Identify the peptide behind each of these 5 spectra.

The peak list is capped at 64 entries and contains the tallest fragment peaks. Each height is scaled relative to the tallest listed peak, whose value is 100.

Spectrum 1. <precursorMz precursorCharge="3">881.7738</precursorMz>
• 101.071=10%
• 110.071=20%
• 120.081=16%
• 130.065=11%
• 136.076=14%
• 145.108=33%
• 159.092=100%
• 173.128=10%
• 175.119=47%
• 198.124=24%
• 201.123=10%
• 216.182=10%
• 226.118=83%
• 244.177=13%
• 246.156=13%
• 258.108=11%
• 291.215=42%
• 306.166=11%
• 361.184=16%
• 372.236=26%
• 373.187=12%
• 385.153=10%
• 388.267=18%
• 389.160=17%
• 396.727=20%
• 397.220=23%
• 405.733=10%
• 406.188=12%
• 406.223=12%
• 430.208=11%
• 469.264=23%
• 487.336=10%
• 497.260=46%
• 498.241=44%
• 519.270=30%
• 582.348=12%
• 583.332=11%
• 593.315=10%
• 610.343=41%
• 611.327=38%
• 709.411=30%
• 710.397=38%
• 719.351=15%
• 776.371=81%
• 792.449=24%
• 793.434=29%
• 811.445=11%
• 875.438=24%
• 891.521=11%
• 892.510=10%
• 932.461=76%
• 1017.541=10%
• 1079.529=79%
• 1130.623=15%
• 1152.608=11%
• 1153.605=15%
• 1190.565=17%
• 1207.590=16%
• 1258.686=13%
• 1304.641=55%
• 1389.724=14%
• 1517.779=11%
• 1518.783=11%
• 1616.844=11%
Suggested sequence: (+144.10)-TN(+0.98)HLVTVEGGWPQFGVGAEIC(+57.02)AR - 98%
Annotated peaks:
• 101.071=10% [immonium Q]
• 110.071=20% [immonium H]
• 120.081=16% [immonium F]
• 130.065=11% [n/a]
• 136.076=14% [n/a]
• 145.108=33% [intact tag]
• 159.092=100% [immonium W]
• 173.128=10% [internal VT-28]
• 175.119=47% [y1]
• 198.124=24% [internal PQ-28]
• 201.123=10% [internal VT]
• 216.182=10% [n/a]
• 226.118=83% [internal PQ]
• 244.177=13% [n/a]
• 246.156=13% [b1]
• 258.108=11% [internal GAE]
• 291.215=42% [n/a]
• 306.166=11% [b4^2]
• 361.184=16% [b2]
• 372.236=26% [n/a]
• 373.187=12% [internal PQF]
• 385.153=10% [n/a]
• 388.267=18% [n/a]
• 389.160=17% [y3-17]
• 396.727=20% [n/a]
• 397.220=23% [b6-18^2]
• 405.733=10% [n/a]
• 406.188=12% [y3]
• 406.223=12% [b6^2]
• 430.208=11% [internal PQFG]
• 469.264=23% [n/a]
• 487.336=10% [n/a]
• 497.260=46% [n/a]
• 498.241=44% [b3]
• 519.270=30% [y4]
• 582.348=12% [n/a]
• 583.332=11% [a4]
• 593.315=10% [b4-18]
• 610.343=41% [n/a]
• 611.327=38% [b4]
• 709.411=30% [n/a]
• 710.397=38% [b5]
• 719.351=15% [y6]
• 776.371=81% [y7]
• 792.449=24% [n/a]
• 793.434=29% [b6-18]
• 811.445=11% [b6]
• 875.438=24% [y8]
• 891.521=11% [n/a]
• 892.510=10% [n/a]
• 932.461=76% [y9]
• 1017.541=10% [n/a]
• 1079.529=79% [y10]
• 1130.623=15% [n/a]
• 1152.608=11% [n/a]
• 1153.605=15% [b10]
• 1190.565=17% [y11-17]
• 1207.590=16% [y11]
• 1258.686=13% [n/a]
• 1304.641=55% [y12]
• 1389.724=14% [n/a]
• 1517.779=11% [n/a]
• 1518.783=11% [n/a]
• 1616.844=11% [n/a]

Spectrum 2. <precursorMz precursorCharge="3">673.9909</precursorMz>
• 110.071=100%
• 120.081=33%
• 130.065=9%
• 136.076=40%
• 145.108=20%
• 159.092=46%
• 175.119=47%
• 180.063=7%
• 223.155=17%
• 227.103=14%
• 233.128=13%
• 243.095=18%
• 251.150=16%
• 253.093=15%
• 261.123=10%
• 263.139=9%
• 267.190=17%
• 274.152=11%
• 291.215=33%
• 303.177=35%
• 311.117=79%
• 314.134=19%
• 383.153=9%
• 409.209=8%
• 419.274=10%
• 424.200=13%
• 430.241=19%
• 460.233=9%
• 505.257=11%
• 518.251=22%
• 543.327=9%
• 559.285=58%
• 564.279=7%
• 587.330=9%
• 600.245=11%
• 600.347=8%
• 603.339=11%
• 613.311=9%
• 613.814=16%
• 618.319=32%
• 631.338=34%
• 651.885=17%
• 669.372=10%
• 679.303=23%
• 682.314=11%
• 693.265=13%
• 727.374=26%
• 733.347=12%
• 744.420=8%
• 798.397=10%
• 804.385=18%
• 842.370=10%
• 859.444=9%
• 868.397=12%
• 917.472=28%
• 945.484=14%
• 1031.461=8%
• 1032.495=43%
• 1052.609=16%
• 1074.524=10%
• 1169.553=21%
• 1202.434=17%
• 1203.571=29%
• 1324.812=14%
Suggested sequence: (+144.10)-EGIDPAPYYWYTDQR with an M+2 precursor - 99%
Annotated peaks:
• 110.071=100% [n/a]
• 120.081=33% [n/a]
• 130.065=9% [n/a]
• 136.076=40% [immonium Y]
• 145.108=20% [intact tag]
• 159.092=46% [immonium W]
• 175.119=47% [y1]
• 180.063=7% [n/a]
• 223.155=17% [n/a]
• 227.103=14% [n/a]
• 233.128=13% [n/a]
• 243.095=18% [n/a]
• 251.150=16% [n/a]
• 253.093=15% [n/a]
• 261.123=10% [n/a]
• 263.139=9% [n/a]
• 267.190=17% [n/a]
• 274.152=11% [b1]
• 291.215=33% [n/a]
• 303.177=35% [y2]
• 311.117=79% [n/a]
• 314.134=19% [n/a]
• 383.153=9% [n/a]
• 409.209=8% [n/a]
• 419.274=10% [n/a]
• 424.200=13% [n/a]
• 430.241=19% [n/a]
• 460.233=9% [n/a]
• 505.257=11% [n/a]
• 518.251=22% [n/a]
• 543.327=9% [n/a]
• 559.285=58% [b4]
• 564.279=7% [n/a]
• 587.330=9% [n/a]
• 600.245=11% [n/a]
• 600.347=8% [n/a]
• 603.339=11% [n/a]
• 613.311=9% [n/a]
• 613.814=16% [n/a]
• 618.319=32% [n/a]
• 631.338=34% [n/a]
• 651.885=17% [n/a]
• 669.372=10% [n/a]
• 679.303=23% [n/a]
• 682.314=11% [y5]
• 693.265=13% [n/a]
• 727.374=26% [b6]
• 733.347=12% [n/a]
• 744.420=8% [n/a]
• 798.397=10% [n/a]
• 804.385=18% [n/a]
• 842.370=10% [n/a]
• 859.444=9% [n/a]
• 868.397=12% [y6]
• 917.472=28% [n/a]
• 945.484=14% [n/a]
• 1031.461=8% [y7]
• 1032.495=43% [n/a]
• 1052.609=16% [n/a]
• 1074.524=10% [n/a]
• 1169.553=21% [n/a]
• 1202.434=17% [n/a]
• 1203.571=29% [n/a]
• 1324.812=14% [n/a]

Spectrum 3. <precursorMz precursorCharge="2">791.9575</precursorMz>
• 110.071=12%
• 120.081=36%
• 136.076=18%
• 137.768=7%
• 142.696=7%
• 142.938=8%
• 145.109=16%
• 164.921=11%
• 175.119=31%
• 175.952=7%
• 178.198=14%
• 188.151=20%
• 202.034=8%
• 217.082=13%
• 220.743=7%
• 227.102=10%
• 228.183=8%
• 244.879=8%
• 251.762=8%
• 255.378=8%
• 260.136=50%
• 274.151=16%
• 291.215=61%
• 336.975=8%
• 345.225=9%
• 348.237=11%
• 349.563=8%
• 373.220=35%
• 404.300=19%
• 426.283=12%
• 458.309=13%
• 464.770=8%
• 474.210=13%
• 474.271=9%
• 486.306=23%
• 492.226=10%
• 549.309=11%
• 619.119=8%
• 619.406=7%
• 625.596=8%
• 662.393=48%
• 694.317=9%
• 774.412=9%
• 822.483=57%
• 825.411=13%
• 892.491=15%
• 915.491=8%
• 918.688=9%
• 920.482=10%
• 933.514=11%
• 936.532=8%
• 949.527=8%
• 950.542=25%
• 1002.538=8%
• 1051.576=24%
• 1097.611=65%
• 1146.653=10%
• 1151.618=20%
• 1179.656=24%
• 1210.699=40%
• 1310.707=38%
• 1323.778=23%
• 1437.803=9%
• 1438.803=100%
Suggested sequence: (+144.10)-DLLFQPVAELK(+144.10) plus a sodium ion in place of a proton (+21.982 Da), site not determined - 90%
Annotated peaks:
• 110.071=12% [n/a]
• 120.081=36% [immonium F]
• 136.076=18% [n/a]
• 137.768=7% [n/a]
• 142.696=7% [n/a]
• 142.938=8% [n/a]
• 145.109=16% [intact tag]
• 164.921=11% [n/a]
• 175.119=31% [n/a]
• 175.952=7% [n/a]
• 178.198=14% [n/a]
• 188.151=20% [n/a]
• 202.034=8% [n/a]
• 217.082=13% [n/a]
• 220.743=7% [n/a]
• 227.102=10% [n/a]
• 228.183=8% [n/a]
• 244.879=8% [n/a]
• 251.762=8% [n/a]
• 255.378=8% [n/a]
• 260.136=50% [b1]
• 274.151=16% [n/a]
• 291.215=61% [y1]
• 336.975=8% [n/a]
• 345.225=9% [a2]
• 348.237=11% [n/a]
• 349.563=8% [n/a]
• 373.220=35% [b2]
• 404.300=19% [y2]
• 426.283=12% [n/a]
• 458.309=13% [a3]
• 464.770=8% [n/a]
• 474.210=13% [n/a]
• 474.271=9% [n/a]
• 486.306=23% [b3]
• 492.226=10% [n/a]
• 549.309=11% [y8^2]
• 619.119=8% [n/a]
• 619.406=7% [n/a]
• 625.596=8% [n/a]
• 662.393=48% [y10^2]
• 694.317=9% [n/a]
• 774.412=9% [n/a]
• 822.483=57% [y6]
• 825.411=13% [n/a]
• 892.491=15% [n/a]
• 915.491=8% [n/a]
• 918.688=9% [n/a]
• 920.482=10% [n/a]
• 933.514=11% [y7-17]
• 936.532=8% [n/a]
• 949.527=8% [n/a]
• 950.542=25% [y7]
• 1002.538=8% [n/a]
• 1051.576=24% [n/a]
• 1097.611=65% [y8]
• 1146.653=10% [n/a]
• 1151.618=20% [n/a]
• 1179.656=24% [n/a]
• 1210.699=40% [y9]
• 1310.707=38% [n/a]
• 1323.778=23% [y10]
• 1437.803=9% [n/a]
• 1438.803=100% [n/a]

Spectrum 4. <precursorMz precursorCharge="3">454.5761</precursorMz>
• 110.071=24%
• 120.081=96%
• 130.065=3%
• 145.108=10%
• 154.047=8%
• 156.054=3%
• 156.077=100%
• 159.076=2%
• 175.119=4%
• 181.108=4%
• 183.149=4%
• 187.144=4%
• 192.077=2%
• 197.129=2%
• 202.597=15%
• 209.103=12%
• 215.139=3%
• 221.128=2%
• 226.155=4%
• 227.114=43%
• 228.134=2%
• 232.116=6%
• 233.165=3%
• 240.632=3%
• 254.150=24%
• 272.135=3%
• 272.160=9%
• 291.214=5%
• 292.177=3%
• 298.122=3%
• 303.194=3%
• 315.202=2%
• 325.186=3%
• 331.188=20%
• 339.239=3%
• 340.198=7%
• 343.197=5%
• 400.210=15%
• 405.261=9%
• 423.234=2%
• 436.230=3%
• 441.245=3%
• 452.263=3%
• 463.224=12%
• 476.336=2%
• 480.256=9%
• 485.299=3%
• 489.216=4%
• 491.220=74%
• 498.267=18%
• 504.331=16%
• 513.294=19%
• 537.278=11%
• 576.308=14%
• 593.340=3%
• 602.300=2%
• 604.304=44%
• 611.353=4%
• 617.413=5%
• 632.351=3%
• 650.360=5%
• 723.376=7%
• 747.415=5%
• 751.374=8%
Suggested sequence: (+144.10)-WC(+57.02)LFLGTLAH - 99%
Annotated peaks:
• 110.071=24% [immonium H]
• 120.081=96% [immonium F]
• 130.065=3% [n/a]
• 145.108=10% [intact tag]
• 154.047=8% [n/a]
• 156.054=3% [n/a]
• 156.077=100% [y1]
• 159.076=2% [internal GT]
• 175.119=4% [n/a]
• 181.108=4% [n/a]
• 183.149=4% [n/a]
• 187.144=4% [internal TL-28]
• 192.077=2% [n/a]
• 197.129=2% [internal TL-18]
• 202.597=15% [n/a]
• 209.103=12% [y2-18]
• 215.139=3% [internal TL]
• 221.128=2% [y4^2]
• 226.155=4% [n/a]
• 227.114=43% [y2]
• 228.134=2% [n/a]
• 232.116=6% [n/a]
• 233.165=3% [n/a]
• 240.632=3% [y5-18^2]
• 254.150=24% [internal LGT-18]
• 272.135=3% [n/a]
• 272.160=9% [internal LGT]
• 291.214=5% [n/a]
• 292.177=3% [n/a]
• 298.122=3% [n/a]
• 303.194=3% [a1]
• 315.202=2% [n/a]
• 325.186=3% [n/a]
• 331.188=20% [b1]
• 339.239=3% [n/a]
• 340.198=7% [y3]
• 343.197=5% [internal GTLA]
• 400.210=15% [n/a]
• 405.261=9% [n/a]
• 423.234=2% [y4-18]
• 436.230=3% [n/a]
• 441.245=3% [y4]
• 452.263=3% [n/a]
• 463.224=12% [a2]
• 476.336=2% [n/a]
• 480.256=9% [y5-18]
• 485.299=3% [n/a]
• 489.216=4% [n/a]
• 491.220=74% [b2]
• 498.267=18% [y5]
• 504.331=16% [n/a]
• 513.294=19% [n/a]
• 537.278=11% [n/a]
• 576.308=14% [a3]
• 593.340=3% [y6-18]
• 602.300=2% [n/a]
• 604.304=44% [b3]
• 611.353=4% [y6]
• 617.413=5% [n/a]
• 632.351=3% [n/a]
• 650.360=5% [n/a]
• 723.376=7% [a4]
• 747.415=5% [n/a]
• 751.374=8% [b4]

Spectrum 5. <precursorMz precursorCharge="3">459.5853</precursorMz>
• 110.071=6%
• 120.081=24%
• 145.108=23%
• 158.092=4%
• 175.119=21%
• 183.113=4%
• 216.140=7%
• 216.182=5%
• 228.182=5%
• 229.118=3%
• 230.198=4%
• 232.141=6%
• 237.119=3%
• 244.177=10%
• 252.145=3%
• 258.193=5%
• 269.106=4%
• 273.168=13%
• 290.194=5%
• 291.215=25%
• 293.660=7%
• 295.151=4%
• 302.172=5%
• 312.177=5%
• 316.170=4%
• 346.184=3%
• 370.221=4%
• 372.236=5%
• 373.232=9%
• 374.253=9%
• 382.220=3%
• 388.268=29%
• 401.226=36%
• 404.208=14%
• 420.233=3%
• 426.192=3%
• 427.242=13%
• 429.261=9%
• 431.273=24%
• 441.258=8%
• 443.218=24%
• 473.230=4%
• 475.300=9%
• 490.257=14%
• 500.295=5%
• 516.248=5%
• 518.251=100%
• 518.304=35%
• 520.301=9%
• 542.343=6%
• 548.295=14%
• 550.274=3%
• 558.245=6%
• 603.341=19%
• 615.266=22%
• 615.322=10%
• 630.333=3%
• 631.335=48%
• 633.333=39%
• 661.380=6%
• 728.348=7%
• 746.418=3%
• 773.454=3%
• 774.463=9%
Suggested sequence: (+144.10)-VC(+57.02)NLIDSGT(-18.01)K(+144.10) - 90%
Annotated peaks:
• 110.071=6% [n/a]
• 120.081=24% [n/a]
• 145.108=23% [intact tag]
• 158.092=4% [n/a]
• 175.119=21% [n/a]
• 183.113=4% [n/a]
• 216.140=7% [y3^2]
• 216.182=5% [a1]
• 228.182=5% [n/a]
• 229.118=3% [internal ID]
• 230.198=4% [n/a]
• 232.141=6% [n/a]
• 237.119=3% [n/a]
• 244.177=10% [b1]
• 252.145=3% [n/a]
• 258.193=5% [n/a]
• 269.106=4% [n/a]
• 273.168=13% [n/a]
• 290.194=5% [n/a]
• 291.215=25% [y1]
• 293.660=7% [n/a]
• 295.151=4% [n/a]
• 302.172=5% [n/a]
• 312.177=5% [n/a]
• 316.170=4% [n/a]
• 346.184=3% [n/a]
• 370.221=4% [n/a]
• 372.236=5% [n/a]
• 373.232=9% [n/a]
• 374.253=9% [y2]
• 382.220=3% [n/a]
• 388.268=29% [n/a]
• 401.226=36% [n/a]
• 404.208=14% [b2]
• 420.233=3% [n/a]
• 426.192=3% [n/a]
• 427.242=13% [n/a]
• 429.261=9% [n/a]
• 431.273=24% [y3]
• 441.258=8% [n/a]
• 443.218=24% [n/a]
• 473.230=4% [n/a]
• 475.300=9% [n/a]
• 490.257=14% [a3]
• 500.295=5% [y4-18]
• 516.248=5% [n/a]
• 518.251=100% [b3]
• 518.304=35% [y4]
• 520.301=9% [n/a]
• 542.343=6% [n/a]
• 548.295=14% [n/a]
• 550.274=3% [n/a]
• 558.245=6% [n/a]
• 603.341=19% [a4]
• 615.266=22% [n/a]
• 615.322=10% [y5-18]
• 630.333=3% [n/a]
• 631.335=48% [b4]
• 633.333=39% [y5]
• 661.380=6% [n/a]
• 728.348=7% [n/a]
• 746.418=3% [y6]
• 773.454=3% [n/a]
• 774.463=9% [n/a]

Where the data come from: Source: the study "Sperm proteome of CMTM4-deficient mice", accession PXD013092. Sample source (organism): Mus musculus. Conditions of this sample: material: sperm; itraq mix: Cmtm4 knockout and wild type. Peptides were produced with trypsin as the protease. Spectrometer: Q Exactive.